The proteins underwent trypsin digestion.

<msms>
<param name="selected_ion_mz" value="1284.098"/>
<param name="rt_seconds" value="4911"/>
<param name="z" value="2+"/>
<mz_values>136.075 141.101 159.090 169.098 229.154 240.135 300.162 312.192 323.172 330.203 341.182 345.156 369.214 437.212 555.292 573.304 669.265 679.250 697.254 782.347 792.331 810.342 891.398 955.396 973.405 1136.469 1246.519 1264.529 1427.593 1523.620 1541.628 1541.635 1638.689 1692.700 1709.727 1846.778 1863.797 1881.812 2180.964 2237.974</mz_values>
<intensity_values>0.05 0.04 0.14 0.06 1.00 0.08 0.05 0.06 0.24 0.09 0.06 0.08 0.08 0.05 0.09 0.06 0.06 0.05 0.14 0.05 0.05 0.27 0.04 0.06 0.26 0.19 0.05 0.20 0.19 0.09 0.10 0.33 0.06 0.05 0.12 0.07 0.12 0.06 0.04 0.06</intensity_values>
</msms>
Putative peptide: EEDWHLYYQYNPAATIWGTPL (0.99)
Intensity explained: 89%
Bonds covered: 14 of 20
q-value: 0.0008
Measured neutral mass: 2566.181 Da
Peptide ends: one end was not made by the enzyme
Order taken from the database: E1-H5, A14-T15, P20-L21
Peak identities:
| m/z | ion |
|---|---|
| 136.08 | Imm-Y |
| 141.10 | int(PA-CO) |
| 159.09 | Imm-W |
| 169.10 | int(PA) |
| 229.15 | y2 |
| 240.14 | int(PAA) |
| 312.19 | y3-H2O |
| 330.20 | y3 |
| 341.18 | int(PAAT) |
| 345.16 | int(WGT) |
| 369.21 | y4-H2O |
| 555.29 | y5-H2O |
| 573.30 | y5 |
| 669.27 | a5 |
| 679.25 | b5-H2O |
| 697.25 | b5 |
| 782.35 | a6 |
| 792.33 | b6-H2O |
| 810.34 | b6 |
| 955.40 | b7-H2O |
| 973.41 | b7 |
| 1136.47 | b8 |
| 1246.52 | b9-H2O |
| 1264.53 | b9 |
| 1427.59 | b10 |
| 1523.62 | b11-H2O |
| 1541.64 | b11 |
| 1638.69 | b12 |
| 1692.70 | b13-NH3 |
| 1709.73 | b13 |
| 1863.80 | b15-H2O |
| 1881.81 | b15 |
| 2180.96 | b17 |
| 2237.97 | b18 |